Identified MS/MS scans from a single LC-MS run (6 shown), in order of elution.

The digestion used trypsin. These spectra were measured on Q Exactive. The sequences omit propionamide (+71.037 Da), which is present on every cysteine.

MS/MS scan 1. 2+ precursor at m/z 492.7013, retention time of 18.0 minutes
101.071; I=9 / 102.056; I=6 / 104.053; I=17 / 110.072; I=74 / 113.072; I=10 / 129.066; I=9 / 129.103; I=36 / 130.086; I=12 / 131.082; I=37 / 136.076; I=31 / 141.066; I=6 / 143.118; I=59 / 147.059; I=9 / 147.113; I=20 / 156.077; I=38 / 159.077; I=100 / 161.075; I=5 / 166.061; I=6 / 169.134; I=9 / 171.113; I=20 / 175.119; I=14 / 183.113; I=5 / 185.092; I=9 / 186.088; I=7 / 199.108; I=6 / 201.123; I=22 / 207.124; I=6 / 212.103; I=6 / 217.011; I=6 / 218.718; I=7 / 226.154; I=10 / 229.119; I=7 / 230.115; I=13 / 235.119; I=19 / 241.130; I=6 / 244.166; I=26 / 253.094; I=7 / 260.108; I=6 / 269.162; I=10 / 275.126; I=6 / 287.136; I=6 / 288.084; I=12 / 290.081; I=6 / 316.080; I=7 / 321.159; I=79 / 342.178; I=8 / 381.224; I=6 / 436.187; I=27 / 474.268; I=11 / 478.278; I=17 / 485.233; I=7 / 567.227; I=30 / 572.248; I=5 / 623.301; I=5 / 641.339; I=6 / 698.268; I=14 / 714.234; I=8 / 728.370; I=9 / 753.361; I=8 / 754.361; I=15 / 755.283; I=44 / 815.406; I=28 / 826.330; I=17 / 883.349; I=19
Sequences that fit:
#1 TGAGMMDCK (0.99)
Bond coverage: 8 of 8
Annotated peaks: y1 (147.113), y2 (321.159), y3 (436.187), y4 (567.227), y5 (698.268), y6 (755.283), y7 (826.330), y8 (883.349), b2 (159.077), b3 (230.115), b4 (287.136), y1-H2O (129.103), y1-NH3 (130.086), b2-H2O (141.066), b3-H2O (212.103), a2 (131.082), GA-CO internal (101.071), GA internal (129.066), GAG internal (186.088), AGM internal (260.108), DC internal (290.081), M immonium (104.053)

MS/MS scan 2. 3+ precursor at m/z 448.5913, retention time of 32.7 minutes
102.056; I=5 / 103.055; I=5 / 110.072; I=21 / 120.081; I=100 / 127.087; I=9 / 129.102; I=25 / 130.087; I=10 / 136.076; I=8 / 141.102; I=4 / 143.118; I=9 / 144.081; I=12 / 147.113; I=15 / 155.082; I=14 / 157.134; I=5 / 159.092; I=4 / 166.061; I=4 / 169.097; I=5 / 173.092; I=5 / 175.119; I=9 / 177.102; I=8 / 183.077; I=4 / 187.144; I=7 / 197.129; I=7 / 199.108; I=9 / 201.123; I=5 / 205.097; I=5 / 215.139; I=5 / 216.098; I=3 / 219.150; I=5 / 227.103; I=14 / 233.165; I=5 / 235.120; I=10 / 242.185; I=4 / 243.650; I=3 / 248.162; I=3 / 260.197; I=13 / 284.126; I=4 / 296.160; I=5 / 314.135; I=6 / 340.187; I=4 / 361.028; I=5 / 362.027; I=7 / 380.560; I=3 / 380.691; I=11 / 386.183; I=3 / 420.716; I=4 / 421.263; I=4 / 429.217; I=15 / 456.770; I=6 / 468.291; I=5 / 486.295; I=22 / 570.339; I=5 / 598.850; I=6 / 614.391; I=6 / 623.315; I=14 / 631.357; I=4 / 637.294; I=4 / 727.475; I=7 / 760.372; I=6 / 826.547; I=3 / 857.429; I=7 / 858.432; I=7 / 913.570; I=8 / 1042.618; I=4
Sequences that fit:
#1 FGPESVLKPELK (0.99)
Bond coverage: 10 of 11
Annotated peaks: y1 (147.113), y2 (260.197), y4 (486.295), y4++ (243.650), y5 (614.391), y6 (727.475), y7 (826.547), y8 (913.570), y9 (1042.618), y10++ (570.339), y10+++ (380.560), y11++ (598.850), b2 (205.097), y1-H2O (129.102), y1-NH3 (130.087), y2-H2O (242.185), a2 (177.102), GPE internal (284.126), PES internal (314.135), PEL internal (340.187), E immonium (102.056), F immonium (120.081)

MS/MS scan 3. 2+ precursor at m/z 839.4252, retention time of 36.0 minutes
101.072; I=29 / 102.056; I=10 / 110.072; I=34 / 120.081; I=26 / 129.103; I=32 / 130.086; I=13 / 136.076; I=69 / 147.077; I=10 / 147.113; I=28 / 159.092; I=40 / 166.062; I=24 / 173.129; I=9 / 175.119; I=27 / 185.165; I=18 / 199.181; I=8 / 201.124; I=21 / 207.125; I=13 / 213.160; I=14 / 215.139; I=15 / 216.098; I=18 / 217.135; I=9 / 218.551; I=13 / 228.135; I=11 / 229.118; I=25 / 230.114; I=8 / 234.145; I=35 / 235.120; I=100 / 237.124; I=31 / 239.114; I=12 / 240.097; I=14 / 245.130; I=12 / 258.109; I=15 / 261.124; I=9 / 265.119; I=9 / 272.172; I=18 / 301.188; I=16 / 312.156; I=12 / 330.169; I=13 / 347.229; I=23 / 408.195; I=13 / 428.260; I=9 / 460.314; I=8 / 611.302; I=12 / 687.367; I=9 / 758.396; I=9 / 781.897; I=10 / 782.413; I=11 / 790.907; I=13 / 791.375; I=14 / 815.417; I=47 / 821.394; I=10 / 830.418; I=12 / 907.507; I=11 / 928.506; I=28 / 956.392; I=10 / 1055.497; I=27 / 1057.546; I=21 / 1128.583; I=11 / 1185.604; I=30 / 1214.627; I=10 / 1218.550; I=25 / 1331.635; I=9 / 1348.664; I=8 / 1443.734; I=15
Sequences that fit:
#1 VETYGAEIGATWQPR (0.90)
Bond coverage: 10 of 14
Annotated peaks: y1 (175.119), y2 (272.172), y6 (758.396), y7 (815.417), y8 (928.506), y9 (1057.546), y10 (1128.583), y11 (1185.604), y12 (1348.664), b2 (229.118), b3 (330.169), y12-NH3 (1331.635), b3-H2O (312.156), a2 (201.124), prec-H2O++ (830.418), GAT internal (230.114), GAE-H2O internal (240.097), GAE internal (258.109), Q immonium (101.072), E immonium (102.056), Y immonium (136.076), W immonium (159.092)

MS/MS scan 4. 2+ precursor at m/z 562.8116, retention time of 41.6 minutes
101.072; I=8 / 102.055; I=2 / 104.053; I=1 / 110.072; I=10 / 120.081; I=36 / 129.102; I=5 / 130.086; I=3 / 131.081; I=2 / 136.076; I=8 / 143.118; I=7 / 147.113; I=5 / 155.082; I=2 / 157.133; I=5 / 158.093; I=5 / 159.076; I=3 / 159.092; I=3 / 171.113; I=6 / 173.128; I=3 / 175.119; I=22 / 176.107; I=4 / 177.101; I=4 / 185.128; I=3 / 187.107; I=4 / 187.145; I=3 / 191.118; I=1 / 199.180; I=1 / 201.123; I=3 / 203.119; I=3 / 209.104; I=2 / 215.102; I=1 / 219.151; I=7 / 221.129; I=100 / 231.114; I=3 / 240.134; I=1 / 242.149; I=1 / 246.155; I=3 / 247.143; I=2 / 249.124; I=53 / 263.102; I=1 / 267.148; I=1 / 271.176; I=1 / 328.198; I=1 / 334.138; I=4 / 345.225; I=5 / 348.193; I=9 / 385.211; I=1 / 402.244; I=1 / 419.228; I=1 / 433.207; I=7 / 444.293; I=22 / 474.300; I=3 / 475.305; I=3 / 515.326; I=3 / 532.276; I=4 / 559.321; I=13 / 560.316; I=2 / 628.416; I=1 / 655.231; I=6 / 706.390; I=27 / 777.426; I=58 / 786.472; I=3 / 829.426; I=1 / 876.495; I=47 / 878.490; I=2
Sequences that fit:
#1 TFVAFDVVAR (0.99)
Bond coverage: 8 of 9
Annotated peaks: y1 (175.119), y2 (246.155), y3 (345.225), y4 (444.293), y5 (559.321), y6 (706.390), y7 (777.426), y8 (876.495), b2 (249.124), b3 (348.193), b4 (419.228), y1-NH3 (158.093), y3-NH3 (328.198), b2-H2O (231.114), a2 (221.129), VA-CO internal (143.118), VA internal (171.113), DV-CO internal (187.107), DV internal (215.102), FV-CO internal (219.151), FV internal (247.143), FD internal (263.102), AFD internal (334.138), DVVA internal (385.211), VAFD internal (433.207), F immonium (120.081)

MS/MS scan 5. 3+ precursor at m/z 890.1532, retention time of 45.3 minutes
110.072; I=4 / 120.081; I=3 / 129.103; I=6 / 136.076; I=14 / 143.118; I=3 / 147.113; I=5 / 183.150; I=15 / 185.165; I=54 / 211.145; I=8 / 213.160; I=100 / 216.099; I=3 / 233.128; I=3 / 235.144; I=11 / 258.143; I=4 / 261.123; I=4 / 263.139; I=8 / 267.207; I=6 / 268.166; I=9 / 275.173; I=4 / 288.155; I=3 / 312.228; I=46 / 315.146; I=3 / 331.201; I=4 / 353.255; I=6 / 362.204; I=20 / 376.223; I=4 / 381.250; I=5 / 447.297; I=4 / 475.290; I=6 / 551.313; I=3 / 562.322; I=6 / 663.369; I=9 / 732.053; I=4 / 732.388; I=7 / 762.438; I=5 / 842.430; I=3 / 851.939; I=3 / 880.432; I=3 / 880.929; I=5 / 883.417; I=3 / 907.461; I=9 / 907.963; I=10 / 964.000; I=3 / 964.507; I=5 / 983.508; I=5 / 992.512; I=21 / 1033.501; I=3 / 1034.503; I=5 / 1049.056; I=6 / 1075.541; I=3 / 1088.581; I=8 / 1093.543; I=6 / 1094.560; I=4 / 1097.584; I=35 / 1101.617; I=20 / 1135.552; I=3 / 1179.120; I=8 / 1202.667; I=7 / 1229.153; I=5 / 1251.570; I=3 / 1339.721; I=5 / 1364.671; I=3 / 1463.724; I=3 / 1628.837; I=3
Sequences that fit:
#1 VIVYPIGIGQTGMHTPLEVTSISQK (0.99)
Bond coverage: 18 of 24
Annotated peaks: y1 (147.113), y2 (275.173), y3 (362.204), y5 (562.322), y6 (663.369), y7 (762.438), y10 (1101.617), y10++ (551.313), y11 (1202.667), y12 (1339.721), y15 (1628.837), y17++ (907.461), y18++ (964.000), y19++ (992.512), y20++ (1049.056), y22++ (1179.120), b2 (213.160), b3 (312.228), b4 (475.290), b21++ (1097.584), y1-H2O (129.103), y2-NH3 (258.143), y19-H2O++ (983.508), b21-H2O++ (1088.581), a2 (185.165), a4 (447.297), PI-CO internal (183.150), PI internal (211.145), SQ internal (216.099), YP-CO internal (233.128), VY-CO internal (235.144), YP internal (261.123), VY internal (263.139), PIG internal (268.166), VTS internal (288.155), IVY internal (376.223), PIGI internal (381.250), H immonium (110.072), Y immonium (136.076), y17++ isotope (907.963), y18++ isotope (964.507)

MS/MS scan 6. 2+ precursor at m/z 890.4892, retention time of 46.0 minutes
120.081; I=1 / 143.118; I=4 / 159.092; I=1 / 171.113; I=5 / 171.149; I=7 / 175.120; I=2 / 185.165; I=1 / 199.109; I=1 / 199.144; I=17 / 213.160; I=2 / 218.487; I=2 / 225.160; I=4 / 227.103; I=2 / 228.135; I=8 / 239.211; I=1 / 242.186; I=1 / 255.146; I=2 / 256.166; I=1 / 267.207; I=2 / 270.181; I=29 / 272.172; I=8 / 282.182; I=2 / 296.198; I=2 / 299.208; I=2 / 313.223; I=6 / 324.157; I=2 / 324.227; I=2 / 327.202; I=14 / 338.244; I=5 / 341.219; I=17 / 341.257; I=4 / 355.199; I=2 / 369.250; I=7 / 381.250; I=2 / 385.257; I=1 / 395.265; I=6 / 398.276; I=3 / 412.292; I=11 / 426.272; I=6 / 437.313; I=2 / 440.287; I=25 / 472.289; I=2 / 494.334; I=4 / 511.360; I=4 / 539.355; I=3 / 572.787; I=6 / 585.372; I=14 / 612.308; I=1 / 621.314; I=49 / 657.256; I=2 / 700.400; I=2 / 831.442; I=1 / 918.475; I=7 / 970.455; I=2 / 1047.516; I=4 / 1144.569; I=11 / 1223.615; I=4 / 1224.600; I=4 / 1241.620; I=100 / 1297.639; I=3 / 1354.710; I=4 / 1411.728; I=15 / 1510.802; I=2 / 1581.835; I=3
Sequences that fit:
#1 VVAVGLPPESMDLSIPR (0.99)
Bond coverage: 15 of 16
Annotated peaks: y1 (175.120), y2 (272.172), y3 (385.257), y4 (472.289), y5 (585.372), y6 (700.400), y7 (831.442), y8 (918.475), y9 (1047.516), y10 (1144.569), y10++ (572.787), y11 (1241.620), y11++ (621.314), y12 (1354.710), y13 (1411.728), y14 (1510.802), y15 (1581.835), b2 (199.144), b3 (270.181), b4 (369.250), b5 (426.272), b6 (539.355), y2-NH3 (255.146), y11-H2O (1223.615), y11-NH3 (1224.600), y11-H2O++ (612.308), a2 (171.149), a3 (242.186), a4 (341.257), a5 (398.276), a6 (511.360), VA-CO internal (143.118), VA internal (171.113), PE-CO internal (199.109), PE internal (227.103), AVG internal (228.135), PPE internal (324.157), VAVG internal (327.202), AVGL internal (341.219), PPESMD internal (657.256)